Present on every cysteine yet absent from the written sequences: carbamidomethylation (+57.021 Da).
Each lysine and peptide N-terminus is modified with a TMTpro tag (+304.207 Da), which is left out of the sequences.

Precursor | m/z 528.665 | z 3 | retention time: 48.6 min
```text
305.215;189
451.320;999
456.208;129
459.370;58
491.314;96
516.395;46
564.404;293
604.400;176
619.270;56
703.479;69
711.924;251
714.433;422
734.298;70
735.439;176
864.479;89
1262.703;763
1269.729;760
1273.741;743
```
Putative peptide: SVLMERLK
Chance of being right: 99%
Matched intensity: 39%
Bonds covered: 6 of 7
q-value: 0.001
Measured neutral mass: 1582.973 Da
Stretches of unproven order: S1-V2
Peaks accounted for:
305.215,tag ion
451.320,y_1
491.314,b_2
564.404,y_2
604.400,b_3
703.479,y_3-NH3
735.439,b_4
864.479,b_5

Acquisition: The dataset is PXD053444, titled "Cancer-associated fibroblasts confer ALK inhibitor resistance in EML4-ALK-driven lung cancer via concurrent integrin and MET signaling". Sample: Homo sapiens. The sample: run type: fraction series; extract: whole proteome (no phospho-enrichment); tmt channels: vehicle (DMSO) or ALK inhibitor (AL1), monoculture or coculture with fibroblasts, 4 replicates each; fraction: 23. enzyme=trypsin. Instrument of acquisition: Q Exactive.